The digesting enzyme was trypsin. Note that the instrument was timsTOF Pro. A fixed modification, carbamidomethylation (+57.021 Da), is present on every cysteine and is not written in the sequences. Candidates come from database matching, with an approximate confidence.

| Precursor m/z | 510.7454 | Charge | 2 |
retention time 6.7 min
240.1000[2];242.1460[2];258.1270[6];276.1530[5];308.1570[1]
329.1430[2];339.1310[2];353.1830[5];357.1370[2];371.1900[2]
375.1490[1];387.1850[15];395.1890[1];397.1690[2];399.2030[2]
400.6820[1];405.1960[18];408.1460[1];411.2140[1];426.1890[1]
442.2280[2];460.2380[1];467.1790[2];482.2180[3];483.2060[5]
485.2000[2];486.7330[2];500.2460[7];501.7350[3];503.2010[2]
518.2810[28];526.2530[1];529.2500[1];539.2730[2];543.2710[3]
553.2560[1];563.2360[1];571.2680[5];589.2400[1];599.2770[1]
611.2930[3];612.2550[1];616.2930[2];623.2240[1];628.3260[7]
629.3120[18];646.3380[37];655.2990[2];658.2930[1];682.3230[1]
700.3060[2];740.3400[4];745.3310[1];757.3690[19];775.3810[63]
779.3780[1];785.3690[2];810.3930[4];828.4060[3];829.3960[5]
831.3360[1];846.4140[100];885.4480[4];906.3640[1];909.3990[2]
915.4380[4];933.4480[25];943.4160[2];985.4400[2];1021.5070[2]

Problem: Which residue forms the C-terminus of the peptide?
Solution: It is lysine (K).

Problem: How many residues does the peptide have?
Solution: Residues: 9.

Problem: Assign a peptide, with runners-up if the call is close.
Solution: SSAEQLEEK (almost certain)

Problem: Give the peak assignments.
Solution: 276.1530 (y2) | 405.1960 (y3) | 518.2810 (y4) | 646.3380 (y5) | 775.3810 (y6) | 846.4140 (y7) | 933.4480 (y8) | 375.1490 (b4) | 503.2010 (b5) | 616.2930 (b6) | 745.3310 (b7) | 387.1850 (y3-H2O) | 628.3260 (y5-H2O) | 629.3120 (y5-NH3) | 757.3690 (y6-H2O) | 828.4060 (y7-H2O) | 829.3960 (y7-NH3) | 915.4380 (y8-H2O) | 357.1370 (b4-H2O) | 485.2000 (b5-H2O) | 501.7350 (precursor-H2O^2+) | 329.1430 (internal AEQ) | 353.1830 (internal EQL-H2O) | 371.1900 (internal EQL) | 442.2280 (internal AEQL)

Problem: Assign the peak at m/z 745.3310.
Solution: The ion at m/z 745.3310 is b7, corresponding to the first 7 residues (SSAEQLE), charge 1+.

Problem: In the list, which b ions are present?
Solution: b4, b5, b6 and b7.

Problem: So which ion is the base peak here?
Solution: Ion: y7. m/z: 846.4140. Corresponds to the last 7 residues (AEQLEEK), charge 1+.

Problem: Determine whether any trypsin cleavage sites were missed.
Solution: No site was missed.